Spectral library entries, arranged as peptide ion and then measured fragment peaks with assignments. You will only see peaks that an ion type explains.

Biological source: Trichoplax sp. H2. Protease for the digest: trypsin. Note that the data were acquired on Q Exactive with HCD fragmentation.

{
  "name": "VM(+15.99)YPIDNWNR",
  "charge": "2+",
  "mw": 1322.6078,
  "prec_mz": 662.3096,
  "peak_list": [[104.053, 61, "imm M"], [136.076, 387, "imm Y"], [175.119, 251, "y1"], [183.113, 96, "b2-CH4SO"], [247.110, 1000, "b2"], [346.174, 68, "b3-CH4SO"], [410.172, 182, "b3"], [457.726, 178, "y7^2"], [539.254, 149, "y8^2"], [589.284, 257, "y4"], [704.310, 64, "y5"], [817.384, 71, "y6"], [914.447, 1000, "y7"], [1077.507, 593, "y8"]]
}
Estimated confidence: 99%

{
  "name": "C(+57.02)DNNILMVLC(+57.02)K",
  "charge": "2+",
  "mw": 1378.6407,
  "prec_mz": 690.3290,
  "peak_list": [[104.053, 119, "imm M"], [129.103, 668, "y1-H2O"], [130.087, 418, "y1-NH3"], [133.043, 930, "a1"], [147.113, 553, "y1"], [228.135, 154, "internal NI"], [274.122, 108, "internal LC(+57.02)"], [276.065, 654, "b2"], [307.142, 1000, "y2"], [420.227, 878, "y3"], [487.125, 451, "b4-NH3"], [504.148, 380, "b4"], [519.296, 245, "y4"], [600.203, 104, "b5-NH3"], [617.239, 120, "b5"], [650.334, 604, "y5"], [763.420, 779, "y6"], [876.498, 122, "y7"]]
}
Estimated confidence: 99%

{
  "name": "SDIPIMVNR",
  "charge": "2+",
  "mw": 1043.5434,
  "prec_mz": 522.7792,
  "peak_list": [[86.097, 1000, "imm L/I"], [87.056, 41, "imm N"], [88.040, 118, "imm D"], [112.087, 30, "imm R-NH3"], [175.071, 44, "a2"], [175.119, 195, "y1"], [203.066, 82, "b2"], [365.206, 233, "y6^2"], [388.229, 35, "y3"], [519.270, 185, "y4"], [632.352, 94, "y5"], [729.407, 328, "y6"]]
}
Estimated confidence: 99%

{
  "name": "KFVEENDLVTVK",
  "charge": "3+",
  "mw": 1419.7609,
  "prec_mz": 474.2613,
  "peak_list": [[72.081, 404, "imm V"], [74.061, 39, "y1^2"], [84.045, 109, "imm E-H2O"], [84.081, 238, "imm K-NH3"], [86.097, 1000, "imm L/I"], [87.056, 84, "imm N"], [88.040, 55, "imm D"], [101.107, 14, "a1"], [102.055, 122, "imm E"], [120.081, 92, "imm F"], [129.102, 236, "y1-H2O"], [130.086, 103, "y1-NH3"], [147.113, 221, "y1"], [173.128, 71, "internal VT-CO"], [183.113, 30, "internal VT-H2O"], [185.165, 44, "internal LV-CO"], [201.123, 59, "internal VT"], [213.159, 45, "internal LV"], [215.139, 44, "y4-NH3^2"], [229.117, 14, "internal VE"], [230.077, 38, "internal ND"], [246.181, 61, "y2"], [347.228, 57, "y3"], [375.239, 35, "b3"], [428.286, 13, "y4-H2O"], [446.297, 101, "y4"], [504.280, 29, "b4"]]
}
Estimated confidence: 99%

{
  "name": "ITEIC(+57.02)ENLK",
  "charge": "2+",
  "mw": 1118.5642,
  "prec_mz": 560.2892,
  "peak_list": [[84.045, 108, "imm E-H2O"], [84.081, 117, "imm K-NH3"], [86.097, 1000, "imm L/I"], [102.055, 120, "imm E"], [129.102, 189, "y1-H2O"], [130.086, 79, "y1-NH3"], [133.043, 18, "imm C(cam)"], [147.113, 103, "y1"], [187.144, 220, "a2"], [197.128, 301, "b2-H2O"], [203.102, 67, "internal TE-CO"], [213.087, 16, "internal TE-H2O"], [215.139, 209, "b2"], [225.122, 23, "internal EI-H2O"], [231.097, 79, "internal TE"], [243.133, 21, "internal EI"], [260.198, 17, "y2"], [326.171, 86, "b3-H2O"], [344.180, 20, "b3"], [374.241, 16, "y3"], [503.283, 25, "y4"], [517.203, 15, "internal IC(+57.02)EN"], [663.308, 127, "y5"], [776.392, 138, "y6"], [887.425, 17, "y7-H2O"], [905.436, 116, "y7"], [1006.488, 76, "y8"]]
}
Estimated confidence: 99%

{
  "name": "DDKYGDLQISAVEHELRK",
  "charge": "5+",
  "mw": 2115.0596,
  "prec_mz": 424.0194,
  "peak_list": [[159.076, 194, "internal SA"], [171.113, 126, "internal AV"], [201.123, 304, "internal IS"], [203.066, 122, "a2"], [229.118, 130, "internal DL"], [242.148, 70, "internal LQ"], [249.098, 126, "internal EH-H2O"], [258.144, 137, "internal SAV"], [267.108, 119, "internal EH"], [336.119, 144, "internal YGD"], [341.703, 694, "y5^2"], [397.217, 354, "y6-H2O^2"], [406.224, 301, "y6^2"], [416.298, 360, "y3"], [455.758, 642, "y7^2"], [464.212, 119, "internal DKYG"], [491.277, 883, "y8^2"], [534.793, 1000, "y9^2"], [545.342, 360, "y4"], [646.849, 74, "y11-NH3^2"], [682.401, 597, "y5"], [694.267, 809, "b6"], [807.352, 180, "b7"], [811.438, 339, "y6"], [935.404, 76, "b8"]]
}
Estimated confidence: 99%